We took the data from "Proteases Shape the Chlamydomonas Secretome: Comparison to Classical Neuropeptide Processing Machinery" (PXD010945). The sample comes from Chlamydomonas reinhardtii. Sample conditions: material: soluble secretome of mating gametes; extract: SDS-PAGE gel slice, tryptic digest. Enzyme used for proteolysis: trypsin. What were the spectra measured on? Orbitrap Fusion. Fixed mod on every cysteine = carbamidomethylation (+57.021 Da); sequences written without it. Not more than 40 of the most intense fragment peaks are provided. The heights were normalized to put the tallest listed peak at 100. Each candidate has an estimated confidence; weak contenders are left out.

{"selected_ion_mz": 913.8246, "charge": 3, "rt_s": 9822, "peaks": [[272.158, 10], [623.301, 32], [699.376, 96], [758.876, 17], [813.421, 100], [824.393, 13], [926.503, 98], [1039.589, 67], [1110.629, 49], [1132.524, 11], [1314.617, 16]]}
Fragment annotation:
| m/z | ion |
|---|---|
| 699.38 | y7 |
| 813.42 | y8 |
| 926.50 | y9 |
| 1039.59 | y10 |
| 1110.63 | y11 |
| 1132.52 | b11 |
| 1314.62 | b13-18 |
| 272.16 | int SLA |
Candidate sequences:
#1 LSDADLEALM(+15.99)GISLALALINPGAVAER	tentative
Neutral mass: 2738.452 Da